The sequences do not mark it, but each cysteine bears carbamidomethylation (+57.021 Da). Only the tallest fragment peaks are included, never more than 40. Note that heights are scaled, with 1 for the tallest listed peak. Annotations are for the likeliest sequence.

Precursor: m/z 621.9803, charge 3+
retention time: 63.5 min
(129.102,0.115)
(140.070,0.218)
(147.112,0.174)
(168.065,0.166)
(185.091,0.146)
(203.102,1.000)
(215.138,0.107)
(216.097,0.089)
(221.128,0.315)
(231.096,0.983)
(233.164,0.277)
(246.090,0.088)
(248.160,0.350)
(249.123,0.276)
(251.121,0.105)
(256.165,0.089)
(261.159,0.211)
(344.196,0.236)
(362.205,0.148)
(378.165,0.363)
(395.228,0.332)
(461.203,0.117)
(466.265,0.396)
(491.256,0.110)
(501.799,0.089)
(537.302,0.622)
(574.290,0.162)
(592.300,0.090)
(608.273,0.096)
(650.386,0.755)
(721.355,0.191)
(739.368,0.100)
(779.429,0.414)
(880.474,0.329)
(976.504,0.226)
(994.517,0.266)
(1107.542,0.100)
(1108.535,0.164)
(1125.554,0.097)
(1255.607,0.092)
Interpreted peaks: 147.112 [y1]; 248.160 [y2]; 395.228 [y3]; 466.265 [y4]; 537.302 [y5]; 650.386 [y6]; 779.429 [y7]; 880.474 [y8]; 994.517 [y9]; 1125.554 [y10]; 231.096 [b2]; 378.165 [b3]; 592.300 [b5]; 739.368 [b6]; 129.102 [y1-H2O]; 976.504 [y9-H2O]; 1107.542 [y10-H2O]; 1108.535 [y10-NH3]; 1255.607 [y11-NH3]; 574.290 [b5-H2O]; 721.355 [b6-H2O]; 203.102 [a2]; 215.138 [int. LT]; 216.097 [int. NT]; 221.128 [int. TF-CO]; 233.164 [int. FL-CO]; 246.090 [int. MN]; 249.123 [int. TF]; 256.165 [int. LAA]; 261.159 [int. FL]; 344.196 [int. FLT-H2O]; 362.205 [int. FLT]
Top candidate: TEFLTFMNTELAAFTK
Posterior probability: 99%
Monoisotopic mass: 1862.9124 Da; Precursor mass error: +3.6 ppm; Share of listed intensity explained: 90%; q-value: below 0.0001; Precursor neutral mass: 1862.919 Da; Order taken from the database: T1-E2, L4-T5

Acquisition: The biological source of the sample is Canis lupus lupus. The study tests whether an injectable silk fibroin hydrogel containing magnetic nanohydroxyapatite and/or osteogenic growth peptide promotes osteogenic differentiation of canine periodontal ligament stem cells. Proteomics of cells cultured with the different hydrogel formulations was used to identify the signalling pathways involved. Sample details: material: periodontal ligament stem cells. The protease here was trypsin. Mass spectrometer used: Q Exactive.